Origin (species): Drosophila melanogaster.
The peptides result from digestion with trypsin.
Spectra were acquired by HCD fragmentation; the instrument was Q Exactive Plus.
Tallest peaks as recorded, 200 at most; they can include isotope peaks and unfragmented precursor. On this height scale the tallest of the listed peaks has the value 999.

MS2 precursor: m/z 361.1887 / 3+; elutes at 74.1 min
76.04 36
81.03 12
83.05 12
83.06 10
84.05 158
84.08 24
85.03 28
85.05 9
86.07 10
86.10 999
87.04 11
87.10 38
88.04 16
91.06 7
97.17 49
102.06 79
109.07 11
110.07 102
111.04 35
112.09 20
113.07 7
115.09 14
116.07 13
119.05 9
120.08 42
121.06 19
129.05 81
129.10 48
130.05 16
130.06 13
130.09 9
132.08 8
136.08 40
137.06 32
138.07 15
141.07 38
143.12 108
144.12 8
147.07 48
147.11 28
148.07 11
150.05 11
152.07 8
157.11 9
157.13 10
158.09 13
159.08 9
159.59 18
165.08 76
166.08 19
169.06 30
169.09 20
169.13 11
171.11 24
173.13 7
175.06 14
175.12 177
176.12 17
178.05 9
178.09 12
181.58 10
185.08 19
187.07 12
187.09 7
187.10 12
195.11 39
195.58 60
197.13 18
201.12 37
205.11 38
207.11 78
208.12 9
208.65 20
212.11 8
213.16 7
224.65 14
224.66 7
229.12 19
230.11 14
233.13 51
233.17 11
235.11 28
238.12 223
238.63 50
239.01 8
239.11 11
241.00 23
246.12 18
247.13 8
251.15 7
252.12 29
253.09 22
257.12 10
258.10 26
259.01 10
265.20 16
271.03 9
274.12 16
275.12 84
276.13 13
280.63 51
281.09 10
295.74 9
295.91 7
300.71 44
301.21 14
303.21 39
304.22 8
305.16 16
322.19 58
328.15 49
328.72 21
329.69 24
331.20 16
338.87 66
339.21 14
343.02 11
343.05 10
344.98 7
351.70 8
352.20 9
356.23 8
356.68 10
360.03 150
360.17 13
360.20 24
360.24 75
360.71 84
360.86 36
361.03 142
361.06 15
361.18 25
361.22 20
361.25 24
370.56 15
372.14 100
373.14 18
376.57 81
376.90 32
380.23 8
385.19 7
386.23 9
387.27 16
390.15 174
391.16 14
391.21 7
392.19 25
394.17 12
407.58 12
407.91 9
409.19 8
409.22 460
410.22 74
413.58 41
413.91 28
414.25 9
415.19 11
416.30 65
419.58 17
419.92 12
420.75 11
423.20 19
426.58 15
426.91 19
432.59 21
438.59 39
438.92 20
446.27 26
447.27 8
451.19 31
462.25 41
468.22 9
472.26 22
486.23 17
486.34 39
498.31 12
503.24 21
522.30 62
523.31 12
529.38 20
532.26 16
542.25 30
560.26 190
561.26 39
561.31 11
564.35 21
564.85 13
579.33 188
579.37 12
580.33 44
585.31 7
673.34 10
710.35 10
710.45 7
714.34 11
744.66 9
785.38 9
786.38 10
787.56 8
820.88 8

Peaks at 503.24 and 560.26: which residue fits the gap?
gap=57.02; residue=glycine (G); residue mass=57.02

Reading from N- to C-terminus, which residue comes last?
Arginine, R.

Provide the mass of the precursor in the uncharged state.
1080.544 Da, i.e. (m/z − 1.00728) × 3.

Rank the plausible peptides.
#1 HHDIGISFR, almost certain

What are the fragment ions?
175.12: y1 | 322.19: y2 | 409.22: y3 | 205.11: y3++ | 522.30: y4 | 579.33: y5 | 275.12: b2 | 138.07: b2++ | 390.15: b3 | 195.58: b3++ | 503.24: b4 | 252.12: b4++ | 560.26: b5 | 280.63: b5++ | 673.34: b6 | 157.11: y1-H2O | 158.09: y1-NH3 | 305.16: y2-NH3 | 391.21: y3-H2O | 392.19: y3-NH3 | 561.31: y5-H2O | 257.12: b2-H2O | 372.14: b3-H2O | 542.25: b5-H2O | 532.26: a5 | 143.12: int. IG-CO | 171.11: int. IG | 173.13: int. IS-CO | 201.12: int. IS | 207.11: int. SF-CO | 229.12: int. DI | 235.11: int. SF | 253.09: int. HD | 423.20: int. HDIG | 86.10: imm(L/I) | 88.04: imm(D) | 110.07: imm(H) | 112.09: imm(R-NH3) | 120.08: imm(F) | 87.10: imm(L/I) iso1 | 144.12: int. IG-CO iso1 | 176.12: y1 iso1 | 208.12: int. SF-CO iso1 | 276.13: b2 iso1 | 373.14: b3-H2O iso1 | 391.16: b3 iso1 | 410.22: y3 iso1 | 523.31: y4 iso1 | 561.26: b5 iso1 | 580.33: y5 iso1

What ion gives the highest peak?
m/z 86.10 = imm(L/I); the immonium ion of leucine or isoleucine.

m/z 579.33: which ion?
Identity of m/z 579.33: y5 - the last 5 residues (GISFR), charge 1+.

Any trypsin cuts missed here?
The peptide contains none.